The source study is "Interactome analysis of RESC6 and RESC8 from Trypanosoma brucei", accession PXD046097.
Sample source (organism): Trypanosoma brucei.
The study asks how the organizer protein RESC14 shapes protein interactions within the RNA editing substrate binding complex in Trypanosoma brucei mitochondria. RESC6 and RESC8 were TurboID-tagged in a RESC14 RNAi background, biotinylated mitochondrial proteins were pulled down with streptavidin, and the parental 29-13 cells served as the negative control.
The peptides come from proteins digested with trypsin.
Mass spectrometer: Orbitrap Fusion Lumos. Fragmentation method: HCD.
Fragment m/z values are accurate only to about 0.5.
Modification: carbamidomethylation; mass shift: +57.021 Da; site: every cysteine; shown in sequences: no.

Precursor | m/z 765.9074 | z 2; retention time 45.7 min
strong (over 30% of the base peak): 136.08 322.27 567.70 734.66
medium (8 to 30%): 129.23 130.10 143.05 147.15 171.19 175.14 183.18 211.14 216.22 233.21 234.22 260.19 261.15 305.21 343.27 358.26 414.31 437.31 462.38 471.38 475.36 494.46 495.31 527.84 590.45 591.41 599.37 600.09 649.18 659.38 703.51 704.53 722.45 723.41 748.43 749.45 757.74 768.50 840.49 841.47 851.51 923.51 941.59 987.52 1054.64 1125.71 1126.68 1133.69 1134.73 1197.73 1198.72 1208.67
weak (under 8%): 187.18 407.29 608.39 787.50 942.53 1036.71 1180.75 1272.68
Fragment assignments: y1+ +K = 147.15 | y2+ +S = 234.22 | y5+ +GAL = 475.36 | y6+ +D = 590.45 | y7+ +I = 703.51 | y8+ +H = 840.49 | y9+ +M[Oxidation] = 987.52 | y9++ = 494.46 | y11+ +PL = 1197.73 | y11++ = 599.37 | b2+ +VA = 171.19 | b8+ = 941.59 | y1-H2O+ = 129.23 | y2-H2O+ = 216.22 | y11-NH3+ = 1180.75 | b8-H2O+ = 923.51 | imm. Y = 136.08 | y6+ isotope = 591.41 | y7+ isotope = 704.53 | y8+ isotope = 841.47 | b8+ isotope = 942.53 | y11+ isotope = 1198.72
Putative IDs:
#1 VAYPLM[Oxidation]HIDGALSK (99%)
Molecular formula: C69H111N17O20S
Calculated monoisotopic mass: 1529.7912 Da
Precursor mass error: +5.9 ppm
Explained intensity: 37%
Backbone bonds with an ion: 9 of 13
Protein: Phosphoenolpyruvate carboxykinase (ATP), glycosomal (P13735)
Position in protein: 308-321
Organism: Trypanosoma brucei
Residues the ladder does not order: V1-A2, P4-L5, G10-L12